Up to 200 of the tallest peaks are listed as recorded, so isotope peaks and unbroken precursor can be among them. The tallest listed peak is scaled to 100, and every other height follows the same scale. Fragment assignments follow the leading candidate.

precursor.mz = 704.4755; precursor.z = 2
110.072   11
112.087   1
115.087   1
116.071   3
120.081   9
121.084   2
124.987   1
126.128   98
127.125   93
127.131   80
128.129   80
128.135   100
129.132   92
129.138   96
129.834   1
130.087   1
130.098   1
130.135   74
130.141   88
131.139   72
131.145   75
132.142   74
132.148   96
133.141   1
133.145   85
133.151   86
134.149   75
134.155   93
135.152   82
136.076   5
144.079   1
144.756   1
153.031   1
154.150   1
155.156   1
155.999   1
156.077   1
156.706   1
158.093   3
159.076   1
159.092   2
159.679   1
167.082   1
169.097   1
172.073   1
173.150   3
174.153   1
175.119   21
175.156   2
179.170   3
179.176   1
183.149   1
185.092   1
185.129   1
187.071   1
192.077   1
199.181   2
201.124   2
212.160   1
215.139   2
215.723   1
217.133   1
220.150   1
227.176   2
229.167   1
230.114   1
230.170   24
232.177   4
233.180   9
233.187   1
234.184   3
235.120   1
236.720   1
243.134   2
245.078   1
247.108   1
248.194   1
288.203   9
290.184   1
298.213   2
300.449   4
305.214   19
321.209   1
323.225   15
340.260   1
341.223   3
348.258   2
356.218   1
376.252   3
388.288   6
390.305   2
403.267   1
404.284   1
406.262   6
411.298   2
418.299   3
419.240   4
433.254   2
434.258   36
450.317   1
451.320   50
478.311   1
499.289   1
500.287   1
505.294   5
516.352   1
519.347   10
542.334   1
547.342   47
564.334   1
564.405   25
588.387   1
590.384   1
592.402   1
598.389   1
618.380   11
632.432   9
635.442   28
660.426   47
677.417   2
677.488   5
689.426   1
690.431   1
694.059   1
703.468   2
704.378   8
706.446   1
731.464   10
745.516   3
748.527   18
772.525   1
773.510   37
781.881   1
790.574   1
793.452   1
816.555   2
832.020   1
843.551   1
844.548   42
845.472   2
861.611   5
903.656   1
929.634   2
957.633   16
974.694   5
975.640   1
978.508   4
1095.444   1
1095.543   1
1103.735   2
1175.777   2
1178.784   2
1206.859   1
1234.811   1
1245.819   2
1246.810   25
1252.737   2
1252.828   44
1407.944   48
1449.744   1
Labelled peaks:
y1	451.32
y2	564.41
y3	635.44
y4	748.53
y5	861.61
y6	974.69
b1	434.26
b2	547.34
b3	660.43
b4	773.51
b5	844.55
b6	957.63
a1	406.26
a2	519.35
a3	632.43
a4	745.52
a5	816.56
a6	929.63
prec	1407.94
int. LA	185.13
int. LI-CO	199.18
int. LI	227.18
int. ILA	298.21
int. LIL	340.26
int. LILA	411.30
tag ion	305.21
reporter ion	126.13
reporter ion	127.13
reporter ion	127.13
reporter ion	128.13
reporter ion	128.14
reporter ion	129.13
reporter ion	129.14
reporter ion	130.14
reporter ion	130.14
reporter ion	131.14
reporter ion	131.15
reporter ion	132.14
reporter ion	132.15
reporter ion	133.14
reporter ion	133.15
reporter ion	133.15
reporter ion	134.15
reporter ion	134.16
reporter ion	135.15
Candidates:
- [+304.2071]-ELILAIK[+304.2071] (80%)
- [+304.2071]-ELLLALK[+304.2071] (15%)
These differ only by I and L, which have the same mass.
Neutral mass: 1406.936 Da

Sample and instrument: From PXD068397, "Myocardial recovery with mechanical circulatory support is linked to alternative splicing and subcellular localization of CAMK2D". Species sampled: Homo sapiens. The enzyme used for digestion was trypsin. The mass spectrometer was Q Exactive HF-X. Fragment peaks have been charge-reduced to 1+ wherever their charge could be determined.